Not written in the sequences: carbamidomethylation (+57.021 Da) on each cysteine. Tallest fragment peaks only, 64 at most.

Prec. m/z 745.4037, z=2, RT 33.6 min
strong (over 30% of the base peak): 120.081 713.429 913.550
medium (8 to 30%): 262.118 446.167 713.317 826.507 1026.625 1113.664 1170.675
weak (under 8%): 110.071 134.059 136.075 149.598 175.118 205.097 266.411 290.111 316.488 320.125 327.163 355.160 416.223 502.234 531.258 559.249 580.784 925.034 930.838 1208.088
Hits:
1. DGFGSISLPLTNLR (confidence 99%)
Molecular formula: C66H108N18O21 | Monoisotopic mass: 1488.7936 Da | Error: -0.5 ppm | Intensity explained: 77% | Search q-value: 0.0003 | Precursor neutral mass: 1488.793 Da | Residues whose order the peaks leave open: D1-F3, P9-L13
Ions assigned: y1 (175.118), y6 (713.429), y7 (826.507), y8 (913.550), y9 (1026.625), y10 (1113.664), y11 (1170.675), b3 (320.125), b5-H2O (446.167), b6-H2O (559.249), internal GF (205.097), internal GFG (262.118), F immonium (120.081)

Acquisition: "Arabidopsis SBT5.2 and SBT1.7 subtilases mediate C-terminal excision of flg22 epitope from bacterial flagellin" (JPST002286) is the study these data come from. Sample conditions: organism: Arabidopsis thaliana; strain: Columbia; material: native 2D gel piece of submerged culture medium; genotype: wild type; medium: B5 liquid medium with 1% sucrose; extract: in-gel Lys-C/trypsin digest. The proteins were cleaved with trypsin. The peptide ions were fragmented by HCD; the mass spectrometer was Q Exactive.